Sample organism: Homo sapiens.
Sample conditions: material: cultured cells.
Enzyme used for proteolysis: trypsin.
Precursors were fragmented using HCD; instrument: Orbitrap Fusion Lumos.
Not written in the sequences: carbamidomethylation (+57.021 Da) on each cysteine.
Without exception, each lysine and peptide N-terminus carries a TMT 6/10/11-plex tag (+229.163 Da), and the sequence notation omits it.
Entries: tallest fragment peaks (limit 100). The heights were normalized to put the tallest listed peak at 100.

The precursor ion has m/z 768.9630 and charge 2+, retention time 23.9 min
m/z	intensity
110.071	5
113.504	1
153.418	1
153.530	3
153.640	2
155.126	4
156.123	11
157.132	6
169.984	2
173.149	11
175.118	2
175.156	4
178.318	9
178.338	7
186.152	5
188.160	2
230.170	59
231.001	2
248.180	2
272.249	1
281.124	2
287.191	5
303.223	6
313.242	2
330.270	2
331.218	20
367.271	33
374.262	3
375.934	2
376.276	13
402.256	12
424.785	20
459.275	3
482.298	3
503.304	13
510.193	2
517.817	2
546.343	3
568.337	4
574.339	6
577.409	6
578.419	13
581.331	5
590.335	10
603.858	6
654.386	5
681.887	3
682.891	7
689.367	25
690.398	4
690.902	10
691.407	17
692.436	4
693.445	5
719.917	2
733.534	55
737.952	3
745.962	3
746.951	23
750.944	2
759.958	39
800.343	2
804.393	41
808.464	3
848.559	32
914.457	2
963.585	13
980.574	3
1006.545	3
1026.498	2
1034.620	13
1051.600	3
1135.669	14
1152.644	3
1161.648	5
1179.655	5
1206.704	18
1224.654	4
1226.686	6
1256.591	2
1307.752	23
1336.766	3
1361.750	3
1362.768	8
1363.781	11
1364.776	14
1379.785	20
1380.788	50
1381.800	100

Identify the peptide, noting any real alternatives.
TATADDKK (prob. 99%)

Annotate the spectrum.
230.170 → tag ion
303.223 → a1
331.218 → b1
374.262 → a2
376.276 → y1
402.256 → b2
482.298 → y4^2
503.304 → b3
517.817 → y5^2
546.343 → a4
568.337 → y6^2
574.339 → b4
581.331 → b7^2
603.858 → y7^2
689.367 → b5
733.534 → y2
759.958 → prec-18^2
804.393 → b6
848.559 → y3
963.585 → y4
1034.620 → y5
1135.669 → y6
1161.648 → b7
1206.704 → y7

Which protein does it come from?
Transcription factor BTF3 (BTF3, P20290), residues 80 to 87 (not unique: other genes encoding it, 1).